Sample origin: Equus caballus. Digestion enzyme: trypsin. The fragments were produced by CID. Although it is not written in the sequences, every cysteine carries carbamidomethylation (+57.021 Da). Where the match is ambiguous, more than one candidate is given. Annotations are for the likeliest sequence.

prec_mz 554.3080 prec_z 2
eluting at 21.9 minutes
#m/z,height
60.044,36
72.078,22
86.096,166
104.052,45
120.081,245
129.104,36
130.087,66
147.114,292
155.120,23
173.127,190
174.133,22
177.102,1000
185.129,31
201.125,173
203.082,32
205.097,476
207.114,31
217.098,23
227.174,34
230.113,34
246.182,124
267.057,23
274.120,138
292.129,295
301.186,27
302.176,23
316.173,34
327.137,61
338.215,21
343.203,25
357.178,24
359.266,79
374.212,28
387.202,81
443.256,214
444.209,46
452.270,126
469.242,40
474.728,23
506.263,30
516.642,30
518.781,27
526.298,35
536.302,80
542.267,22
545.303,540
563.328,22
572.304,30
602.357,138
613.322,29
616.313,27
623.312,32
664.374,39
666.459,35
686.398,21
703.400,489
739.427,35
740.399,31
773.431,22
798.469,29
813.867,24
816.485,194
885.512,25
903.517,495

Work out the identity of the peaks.
60.04 is immonium S, 86.10 is immonium L/I, 120.08 is immonium F, 129.10 is y1-H2O, 130.09 is y1-NH3, 147.11 is y1, 173.13 is internal-SL-CO, 174.13 is internal-SL-CO M+1, 177.10 is a2, 201.13 is internal-SL, 205.10 is b2, 230.11 is internal-TQ, 246.18 is y2, 274.12 is b3-H2O, 292.13 is b3, 343.20 is y6-H2O^2, 357.18 is internal-QDL, 359.27 is y3, 387.20 is b4-H2O, 443.26 is y8-H2O^2, 452.27 is y8^2, 506.26 is b5, 545.30 is precursor-H2O^2, 602.36 is y5, 616.31 is b6-H2O, 703.40 is y6, 798.47 is y7-H2O, 816.49 is y7, 885.51 is y8-H2O, 903.52 is y8

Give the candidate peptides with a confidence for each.
GFSLTQDLVK
Assignment confidence: high